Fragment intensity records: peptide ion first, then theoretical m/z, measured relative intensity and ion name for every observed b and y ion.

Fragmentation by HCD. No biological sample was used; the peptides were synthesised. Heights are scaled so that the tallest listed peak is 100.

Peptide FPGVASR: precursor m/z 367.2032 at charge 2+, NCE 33
175.119 20 y_1
245.128 7 b_2
262.151 4 y_2
293.669 38 y_6++
302.150 2 b_3
333.188 16 y_3
432.257 15 y_4
472.255 2 b_5
489.278 100 y_5
586.331 28 y_6

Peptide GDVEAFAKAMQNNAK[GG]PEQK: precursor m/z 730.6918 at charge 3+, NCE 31
147.113 8 y_1
173.056 5 b_2
272.124 24 b_3
275.171 11 y_2
401.167 13 b_4
404.214 2 y_3
407.725 3 y_6++
472.204 10 b_5
501.267 100 y_4
521.767 3 y_8++
690.309 3 b_7
743.405 22 y_5
750.883 14 y_12++
786.402 21 y_13++
814.442 16 y_6
845.404 3 b_15++
859.936 29 y_14++
889.441 8 b_9
895.454 36 y_15++
928.485 11 y_7
959.976 33 y_16++
1009.510 4 y_17++
1020.482 3 b_10
1042.528 12 y_8
1148.541 3 b_11
1170.586 4 y_9
1301.627 6 y_10
1372.664 8 y_11

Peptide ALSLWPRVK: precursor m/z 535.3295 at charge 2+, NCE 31
147.113 4 y_1
185.128 33 b_2
246.181 1 y_2
272.160 29 b_3
343.211 9 y_5++
385.245 6 b_4
399.753 6 y_6++
402.282 4 y_3
443.269 31 y_7++
499.335 100 y_4
499.811 10 y_8++
571.324 6 b_5
685.414 84 y_5
798.498 27 y_6
824.478 2 b_7
885.531 96 y_7
923.546 2 b_8
998.615 1 y_8

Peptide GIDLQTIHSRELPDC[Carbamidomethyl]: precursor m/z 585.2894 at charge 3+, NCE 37
171.113 45 b_2
179.048 57 y_1
286.140 31 b_3
294.075 33 y_2
391.128 100 y_3
399.224 3 b_4
483.256 4 b_9++
504.212 5 y_4
507.227 17 y_8++
527.282 2 b_5
563.769 3 y_9++
614.293 4 y_10++
625.828 3 b_11++
628.330 1 b_6
678.322 4 y_11++
734.864 4 y_12++
789.356 6 y_6
792.378 11 y_13++
876.388 33 y_7
965.505 7 b_9
1013.447 58 y_8
1126.531 18 y_9
1227.579 24 y_10
1355.637 3 y_11